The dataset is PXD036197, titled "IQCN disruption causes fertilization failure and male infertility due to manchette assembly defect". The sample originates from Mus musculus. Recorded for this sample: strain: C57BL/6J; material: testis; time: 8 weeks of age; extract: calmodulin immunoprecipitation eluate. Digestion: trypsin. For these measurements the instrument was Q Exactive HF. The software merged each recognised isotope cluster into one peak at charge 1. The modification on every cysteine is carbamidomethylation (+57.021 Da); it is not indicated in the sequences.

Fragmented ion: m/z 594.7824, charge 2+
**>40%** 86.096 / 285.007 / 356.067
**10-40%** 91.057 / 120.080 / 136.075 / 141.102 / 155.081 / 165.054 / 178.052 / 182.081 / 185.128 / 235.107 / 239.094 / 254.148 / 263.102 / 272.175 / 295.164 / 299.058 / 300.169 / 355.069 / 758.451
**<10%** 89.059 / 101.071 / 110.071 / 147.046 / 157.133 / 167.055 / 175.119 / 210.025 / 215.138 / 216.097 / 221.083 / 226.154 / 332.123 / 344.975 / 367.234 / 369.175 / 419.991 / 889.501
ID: DFSQYPGVLY [low]
Neutral mass: 1187.550 Da
Identified fragments: {"86.096": "L/I immonium", "101.071": "Q immonium", "120.080": "F immonium", "136.075": "Y immonium", "182.081": "y1", "235.107": "a2", "254.148": "internal PGV", "263.102": "b2", "295.164": "y2", "332.123": "b3-H2O", "367.234": "internal PGVL"}